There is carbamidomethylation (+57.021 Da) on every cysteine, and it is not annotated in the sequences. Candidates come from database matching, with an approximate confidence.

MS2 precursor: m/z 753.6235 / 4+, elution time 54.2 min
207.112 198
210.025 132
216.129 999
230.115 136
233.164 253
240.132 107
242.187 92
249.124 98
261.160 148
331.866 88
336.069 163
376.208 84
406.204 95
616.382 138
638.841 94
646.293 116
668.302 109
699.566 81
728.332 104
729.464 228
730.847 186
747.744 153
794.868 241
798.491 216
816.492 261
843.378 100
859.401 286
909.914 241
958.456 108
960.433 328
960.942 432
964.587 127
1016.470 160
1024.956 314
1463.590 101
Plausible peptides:
* KLFIGGLSFETTEESLRNYYEQW[+15.9949]GK, probability 0.40
* none of these, probability 0.60
Measured neutral mass: 3010.465 Da
Ions assigned:
207.112 198 none
210.025 132 none
216.129 999 none
230.115 136 none
233.164 253 internal-LF-28
240.132 107 none
242.187 92 b2
249.124 98 none
261.160 148 internal-LF
331.866 88 none
336.069 163 none
376.208 84 none
406.204 95 y3
616.382 138 b6
638.841 94 b12-18^2+
646.293 116 y5-17
668.302 109 none
699.566 81 none
728.332 104 none
729.464 228 b7
730.847 186 none
747.744 153 none
794.868 241 y12^2+
798.491 216 b8-18
816.492 261 b8
843.378 100 none
859.401 286 y13^2+
909.914 241 y14^2+
958.456 108 none
960.433 328 y15^2+
960.942 432 y15^2+ M+1
964.587 127 none
1016.470 160 none
1024.956 314 y16^2+
1463.590 101 none

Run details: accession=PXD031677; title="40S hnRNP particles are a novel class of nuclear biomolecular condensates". The sample was sourced from Homo sapiens. Proteolysis was carried out with trypsin.